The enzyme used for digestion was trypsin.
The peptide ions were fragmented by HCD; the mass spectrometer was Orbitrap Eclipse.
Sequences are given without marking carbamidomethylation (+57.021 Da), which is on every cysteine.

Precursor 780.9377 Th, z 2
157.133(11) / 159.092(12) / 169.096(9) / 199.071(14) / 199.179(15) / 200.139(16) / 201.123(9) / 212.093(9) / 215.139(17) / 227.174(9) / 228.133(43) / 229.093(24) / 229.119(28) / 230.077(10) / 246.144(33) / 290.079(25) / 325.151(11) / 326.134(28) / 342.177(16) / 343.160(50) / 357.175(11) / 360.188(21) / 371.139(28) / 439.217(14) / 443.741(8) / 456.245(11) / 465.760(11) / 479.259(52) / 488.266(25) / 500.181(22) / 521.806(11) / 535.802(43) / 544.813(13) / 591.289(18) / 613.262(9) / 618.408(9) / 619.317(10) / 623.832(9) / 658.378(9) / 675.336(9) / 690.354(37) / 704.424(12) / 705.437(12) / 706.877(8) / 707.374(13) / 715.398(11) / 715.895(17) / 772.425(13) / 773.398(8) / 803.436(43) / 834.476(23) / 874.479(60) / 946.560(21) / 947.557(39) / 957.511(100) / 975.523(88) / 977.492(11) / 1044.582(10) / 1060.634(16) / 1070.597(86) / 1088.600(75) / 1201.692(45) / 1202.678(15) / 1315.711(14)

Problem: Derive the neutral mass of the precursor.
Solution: 1559.861 Da, where the mass equals 2 times (m/z − 1.00728).

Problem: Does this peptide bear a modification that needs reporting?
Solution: No reportable modification.

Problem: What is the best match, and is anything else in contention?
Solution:
1. AIGPHDVLATLLNNL: 0.99

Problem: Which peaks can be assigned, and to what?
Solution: 157.133 -> a2 | 199.179 -> int(LL-CO) | 215.139 -> int(TL) | 227.174 -> int(LL) | 228.133 -> y2-H2O | 229.093 -> int(NN) | 229.119 -> y2-NH3 | 246.144 -> y2 | 342.177 -> y3-H2O | 343.160 -> y3-NH3 | 360.188 -> y3 | 456.245 -> y4-NH3 | 479.259 -> b10-H2O^2 | 488.266 -> b10^2 | 535.802 -> b11-H2O^2 | 544.813 -> b11^2 | 591.289 -> b6 | 658.378 -> b13^2 | 690.354 -> b7 | 706.877 -> b14-NH3^2 | 707.374 -> b14-NH3^2 M+1 | 715.398 -> b14^2 | 715.895 -> b14^2 M+1 | 772.425 -> prec-NH3^2 | 803.436 -> b8 | 874.479 -> b9 | 957.511 -> b10-H2O | 975.523 -> b10 | 1070.597 -> b11-H2O | 1088.600 -> b11 | 1201.692 -> b12